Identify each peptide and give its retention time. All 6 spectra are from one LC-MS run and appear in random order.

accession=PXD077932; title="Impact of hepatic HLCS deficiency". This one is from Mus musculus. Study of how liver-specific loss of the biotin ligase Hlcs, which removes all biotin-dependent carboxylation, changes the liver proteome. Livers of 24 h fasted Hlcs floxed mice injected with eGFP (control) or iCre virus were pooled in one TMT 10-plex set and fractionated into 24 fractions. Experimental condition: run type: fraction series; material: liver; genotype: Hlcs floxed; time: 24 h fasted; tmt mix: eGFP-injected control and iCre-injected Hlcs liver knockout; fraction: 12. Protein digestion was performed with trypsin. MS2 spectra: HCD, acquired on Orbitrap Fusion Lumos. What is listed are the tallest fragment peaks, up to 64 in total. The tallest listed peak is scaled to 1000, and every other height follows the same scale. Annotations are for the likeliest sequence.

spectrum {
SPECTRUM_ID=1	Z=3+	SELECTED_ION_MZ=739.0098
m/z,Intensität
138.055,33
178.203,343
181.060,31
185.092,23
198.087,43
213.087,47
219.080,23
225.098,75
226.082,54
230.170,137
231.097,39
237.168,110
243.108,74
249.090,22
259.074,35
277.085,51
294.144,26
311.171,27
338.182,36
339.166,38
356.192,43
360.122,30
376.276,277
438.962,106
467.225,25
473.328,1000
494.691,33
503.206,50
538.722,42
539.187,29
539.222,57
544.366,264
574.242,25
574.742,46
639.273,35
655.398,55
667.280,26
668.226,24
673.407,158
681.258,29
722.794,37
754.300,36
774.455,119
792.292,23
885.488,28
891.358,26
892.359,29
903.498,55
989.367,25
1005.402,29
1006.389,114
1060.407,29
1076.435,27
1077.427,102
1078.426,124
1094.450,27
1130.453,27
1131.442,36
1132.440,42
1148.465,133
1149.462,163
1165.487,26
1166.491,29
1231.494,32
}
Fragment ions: {"y1 +K[+229.1629]": 376.28, "y2 +P": 473.33, "y2(2+)": 237.17, "y3 +A": 544.37, "y4 +E": 673.41, "y5 +T": 774.46, "y6 +E": 903.50, "b2 +QN": 243.11, "b3 +L": 356.19, "b10": 1094.45, "b11 +A": 1165.49, "y4-18": 655.40, "y6-18": 885.49, "b2-18": 225.10, "b2-17": 226.08, "b3-18": 338.18, "b3-17": 339.17, "b4-18": 467.23, "b6-18": 639.27, "b8-17": 891.36, "b9-18": 1005.40, "b9-17": 1006.39, "b9-18(2+)": 503.21, "b10-18": 1076.44, "b10-17": 1077.43, "b10-18(2+)": 538.72, "b11-17": 1148.47, "b11-18(2+)": 574.24, "int. ET-18": 213.09, "int. AM[+15.9949]": 219.08, "int. ET": 231.10, "int. M[+15.9949]E-28": 249.09, "int. M[+15.9949]E-18": 259.07, "int. M[+15.9949]E": 277.09, "cleaved tag": 230.17, "b10-17 13C": 1078.43, "b11-17 13C": 1149.46, "b11 13C": 1166.49}
Candidates, best first: {"QNLEGDHNDAAM[+15.9949]ETEAPK[+229.1629]": "99%"}
tR = 26.8 min

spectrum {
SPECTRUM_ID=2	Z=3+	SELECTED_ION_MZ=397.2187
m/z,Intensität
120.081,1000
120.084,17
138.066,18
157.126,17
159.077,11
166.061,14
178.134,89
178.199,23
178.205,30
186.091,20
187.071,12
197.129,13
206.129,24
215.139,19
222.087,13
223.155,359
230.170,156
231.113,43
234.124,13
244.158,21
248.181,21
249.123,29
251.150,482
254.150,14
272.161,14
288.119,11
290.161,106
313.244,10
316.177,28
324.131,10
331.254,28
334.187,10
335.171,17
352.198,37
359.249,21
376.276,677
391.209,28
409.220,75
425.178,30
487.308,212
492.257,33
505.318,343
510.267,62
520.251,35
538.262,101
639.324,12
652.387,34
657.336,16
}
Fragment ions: {"y1 +K[+229.1629]": 376.28, "y2 +E": 505.32, "y3 +F": 652.39, "b2 +HL": 251.15, "b3 +T": 352.20, "b4 +G": 409.22, "b5 +E": 538.26, "y1-17": 359.25, "y2-18": 487.31, "y2-18(2+)": 244.16, "b3-18": 334.19, "b5-18": 520.25, "a2": 223.16, "a5": 510.27, "int. TG": 159.08, "int. GE": 187.07, "int. LT-18": 197.13, "int. LT": 215.14, "int. LTG-18": 254.15, "int. LTG": 272.16, "int. TGE": 288.12, "F immonium": 120.08, "cleaved tag": 230.17}
Candidates, best first: {"HLTGEFEK[+229.1629]": "99%"}
tR = 33.1 min

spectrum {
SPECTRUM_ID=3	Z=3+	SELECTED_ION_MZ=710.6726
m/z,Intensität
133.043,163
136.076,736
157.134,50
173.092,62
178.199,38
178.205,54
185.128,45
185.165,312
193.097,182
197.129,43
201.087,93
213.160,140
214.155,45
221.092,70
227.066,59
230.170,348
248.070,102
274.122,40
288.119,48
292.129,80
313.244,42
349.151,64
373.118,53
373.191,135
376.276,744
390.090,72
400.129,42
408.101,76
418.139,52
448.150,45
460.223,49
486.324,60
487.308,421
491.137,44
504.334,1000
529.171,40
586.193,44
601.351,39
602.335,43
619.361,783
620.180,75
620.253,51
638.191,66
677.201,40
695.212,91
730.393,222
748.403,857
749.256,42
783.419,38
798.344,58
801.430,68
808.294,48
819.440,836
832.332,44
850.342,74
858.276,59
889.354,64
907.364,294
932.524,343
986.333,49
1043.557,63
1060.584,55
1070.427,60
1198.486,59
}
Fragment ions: {"y1 +K[+229.1629]": 376.28, "y2 +Q": 504.33, "y3 +D": 619.36, "y4 +E": 748.40, "y5 +A": 819.44, "y6 +L": 932.52, "y7 +Q": 1060.58, "b2 +VI": 213.16, "b3 +C[+57.0215]": 373.19, "b4 +S": 460.22, "b5 +C[+57.0215]": 620.25, "b7 +TE": 850.34, "b8 +G": 907.36, "b9 +Y": 1070.43, "b10 +Q": 1198.49, "y2-18": 486.32, "y2-17": 487.31, "y3-18": 601.35, "y3-17": 602.34, "y4-18": 730.39, "y5-18": 801.43, "y7-17": 1043.56, "b7-18": 832.33, "b8-18": 889.35, "a2": 185.17, "int. LA-28": 157.13, "int. AE-28": 173.09, "int. LA": 185.13, "int. GY-28": 193.10, "int. AE": 201.09, "int. GY": 221.09, "int. C[+57.0215]S": 248.07, "int. IC[+57.0215]": 274.12, "int. TEG": 288.12, "int. YQ": 292.13, "int. GYQ": 349.15, "int. C[+57.0215]SC[+57.0215]-18": 390.09, "int. C[+57.0215]SC[+57.0215]": 408.10, "int. C[+57.0215]TEG": 448.15, "C(cam) immonium": 133.04, "Y immonium": 136.08, "cleaved tag": 230.17}
Candidates, best first: {"VIC[+57.0215]SC[+57.0215]TEGYQLAEDQK[+229.1629]": "99%"}
tR = 46.8 min

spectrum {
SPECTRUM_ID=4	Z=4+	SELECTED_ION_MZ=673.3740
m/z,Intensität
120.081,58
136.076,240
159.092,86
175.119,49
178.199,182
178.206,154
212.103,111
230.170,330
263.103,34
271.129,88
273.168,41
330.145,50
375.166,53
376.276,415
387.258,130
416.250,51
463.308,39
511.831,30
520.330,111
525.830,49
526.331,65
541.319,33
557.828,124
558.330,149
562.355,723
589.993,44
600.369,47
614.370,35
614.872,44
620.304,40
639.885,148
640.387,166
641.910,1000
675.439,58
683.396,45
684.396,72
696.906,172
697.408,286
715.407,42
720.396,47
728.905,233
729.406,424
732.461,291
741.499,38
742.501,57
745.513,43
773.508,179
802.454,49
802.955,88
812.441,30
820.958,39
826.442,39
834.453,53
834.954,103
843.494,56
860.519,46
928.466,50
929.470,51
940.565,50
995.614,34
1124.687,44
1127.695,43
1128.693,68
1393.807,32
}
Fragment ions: {"y1 +K[+229.1629]": 376.28, "y2 +W": 562.36, "y3 +I": 675.44, "y4 +G": 732.46, "y5 +Q": 860.52, "b1 +[+229.1629]-W": 416.25, "b2 +K[+229.1629]": 773.51, "b2(2+)": 387.26, "b5(2+) +PPM[+15.9949]": 557.83, "b6(2+) +I": 614.37, "b8(2+) +DN": 728.91, "b10(2+) +PN": 834.45, "y2-17(2+)": 273.17, "y5-17": 843.49, "b8-17(2+)": 720.40, "a2": 745.51, "int. PNY": 375.17, "Y immonium": 136.08, "W immonium": 159.09, "cleaved tag": 230.17, "b5(2+) 13C": 558.33, "b6(2+) 13C": 614.87, "b10(2+) 13C": 834.95}
Candidates, best first: {"[+229.1629]-WK[+229.1629]PPM[+15.9949]IDNPNYQGIWK[+229.1629]": "95%"}
tR = 64.0 min

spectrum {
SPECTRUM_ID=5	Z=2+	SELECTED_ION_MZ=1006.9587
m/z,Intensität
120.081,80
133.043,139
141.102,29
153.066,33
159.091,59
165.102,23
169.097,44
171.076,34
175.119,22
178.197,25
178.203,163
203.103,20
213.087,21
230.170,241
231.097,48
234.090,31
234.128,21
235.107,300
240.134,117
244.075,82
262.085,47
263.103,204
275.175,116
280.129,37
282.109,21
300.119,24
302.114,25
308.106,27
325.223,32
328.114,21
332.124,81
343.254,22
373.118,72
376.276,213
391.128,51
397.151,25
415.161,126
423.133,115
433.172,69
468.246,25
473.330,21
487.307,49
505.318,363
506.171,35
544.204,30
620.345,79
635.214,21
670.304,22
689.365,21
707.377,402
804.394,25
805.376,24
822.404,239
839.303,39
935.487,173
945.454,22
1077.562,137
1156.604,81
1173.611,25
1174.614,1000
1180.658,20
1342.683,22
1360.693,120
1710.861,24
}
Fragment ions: {"y1 +K[+229.1629]": 376.28, "y2 +E": 505.32, "y3 +D": 620.35, "y4 +S": 707.38, "y5 +D": 822.40, "y6 +L": 935.49, "y8 +AA": 1077.56, "y9 +P": 1174.61, "y10 +W": 1360.69, "b2 +DF": 263.10, "b3 +C[+57.0215]": 423.13, "b6 +TEW": 839.30, "y2-18": 487.31, "y4-18": 689.37, "y5-18": 804.39, "y5-17": 805.38, "y9-18": 1156.60, "y10-18": 1342.68, "b4-18": 506.17, "b5-18": 635.21, "a2": 235.11, "int. PA-28": 141.10, "int. PA": 169.10, "int. TE-28": 203.10, "int. TE-18": 213.09, "int. TE": 231.10, "int. C[+57.0215]T-28": 234.09, "int. PAA": 240.13, "int. C[+57.0215]T-18": 244.08, "int. C[+57.0215]T": 262.09, "int. FC[+57.0215]": 308.11, "int. C[+57.0215]TE-18": 373.12, "int. C[+57.0215]TE": 391.13, "int. PAALD": 468.25, "F immonium": 120.08, "C(cam) immonium": 133.04, "W immonium": 159.09, "cleaved tag": 230.17}
Candidates, best first: {"DFC[+57.0215]TEWPAALDSDEK[+229.1629]": "99%"}
tR = 64.9 min

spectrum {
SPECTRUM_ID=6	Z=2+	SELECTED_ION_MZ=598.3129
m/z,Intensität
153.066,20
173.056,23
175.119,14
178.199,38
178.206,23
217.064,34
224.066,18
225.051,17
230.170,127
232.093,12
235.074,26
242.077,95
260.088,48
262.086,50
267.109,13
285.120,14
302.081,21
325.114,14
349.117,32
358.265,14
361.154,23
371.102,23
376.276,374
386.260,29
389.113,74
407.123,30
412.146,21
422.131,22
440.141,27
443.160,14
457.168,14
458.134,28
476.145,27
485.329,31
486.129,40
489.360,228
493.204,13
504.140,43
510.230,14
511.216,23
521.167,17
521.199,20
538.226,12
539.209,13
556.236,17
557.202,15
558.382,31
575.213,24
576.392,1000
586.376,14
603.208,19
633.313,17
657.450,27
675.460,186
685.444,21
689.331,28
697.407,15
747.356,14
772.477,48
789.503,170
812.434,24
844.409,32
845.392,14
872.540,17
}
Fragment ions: {"y1 +K[+229.1629]": 376.28, "y2 +L": 489.36, "y3 +S": 576.39, "y4 +V": 675.46, "y5 +N": 789.50, "b2 +DG": 173.06, "b3 +S": 260.09, "b4 +M[+15.9949]": 407.12, "b5 +N": 521.17, "y1-18": 358.27, "y3-18": 558.38, "y4-18": 657.45, "y5-17": 772.48, "y6-64": 872.54, "b3-18": 242.08, "b4-18": 389.11, "b5-64": 457.17, "b5-17": 504.14, "b6-64": 556.24, "b6-17": 603.21, "a3": 232.09, "int. SM[+15.9949]-18": 217.06, "int. SM[+15.9949]": 235.07, "int. M[+15.9949]N": 262.09, "int. SM[+15.9949]N": 349.12, "int. M[+15.9949]NV": 361.15, "cleaved tag": 230.17}
Candidates, best first: {"DGSM[+15.9949]NVSLK[+229.1629]": "99%"}
tR = 31.9 min